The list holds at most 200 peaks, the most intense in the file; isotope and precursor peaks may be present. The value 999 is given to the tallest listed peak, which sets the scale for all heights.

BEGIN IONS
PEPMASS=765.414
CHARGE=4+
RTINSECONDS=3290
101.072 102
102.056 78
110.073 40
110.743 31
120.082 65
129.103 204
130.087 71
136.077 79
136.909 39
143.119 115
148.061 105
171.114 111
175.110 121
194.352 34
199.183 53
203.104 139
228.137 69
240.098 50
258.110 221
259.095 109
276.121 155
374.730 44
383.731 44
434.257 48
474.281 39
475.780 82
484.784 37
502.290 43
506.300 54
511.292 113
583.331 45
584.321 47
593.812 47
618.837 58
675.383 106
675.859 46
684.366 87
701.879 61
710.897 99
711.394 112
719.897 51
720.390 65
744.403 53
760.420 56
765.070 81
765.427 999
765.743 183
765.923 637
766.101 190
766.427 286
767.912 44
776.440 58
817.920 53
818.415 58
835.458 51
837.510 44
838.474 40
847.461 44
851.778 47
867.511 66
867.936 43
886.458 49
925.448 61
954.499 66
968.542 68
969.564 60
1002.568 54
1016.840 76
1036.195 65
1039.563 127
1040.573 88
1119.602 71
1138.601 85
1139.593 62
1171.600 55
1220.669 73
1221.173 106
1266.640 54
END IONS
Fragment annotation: y2-H2O (258.110); y2 (276.121); b2 (203.104); a2 (175.110); b10-H2O^2 (511.292); b15-H2O^2 isotope (711.394); y2-NH3 (259.095); b24^2 isotope (1221.173); y1 (148.061); immonium Q (101.072); b15-H2O^2 (710.897); b14^2 (684.366); b9-H2O^2 (475.780); immonium Y (136.077); immonium E (102.056); b24^2 (1220.669); int. AVG (228.137); b9 (968.542); b8 (867.511); b16^2 (776.440); y10 (1266.640); int. KYLT (506.300); b15^2 (719.897); b8^2 (434.257); b14-NH3^2 (675.859); b16-NH3^2 (767.912); b18^2 (847.461); b18-H2O^2 (838.474); b9^2 (484.784)
Peptide candidates:
1. TTPLRQVATAVGDGALAAVQVEKYLTEQE	0.90
PTMs: none; Elemental formula: C133H220N36O46; Share of listed intensity explained: 33%; Backbone bonds with an ion: 11 of 28; Organism: Acididesulfobacillus acetoxydans; Neutral mass: 3057.627 Da; Order not shown by the fragments: P3-A8, A10-G14, Q20-Y24, L25-E27

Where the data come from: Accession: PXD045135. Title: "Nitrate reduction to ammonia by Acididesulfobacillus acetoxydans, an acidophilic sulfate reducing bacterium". organism=Acididesulfobacillus acetoxydans. Recorded for this sample: strain: DSM 29876; material: cells; medium: anoxic basal medium with glycerol and yeast extract; time: mid-exponential phase; treatment: nitrate as electron acceptor (20 mM nitrate). The sample was digested using trypsin. The mass spectrometer used was Orbitrap Exploris 480, with HCD as the fragmentation method.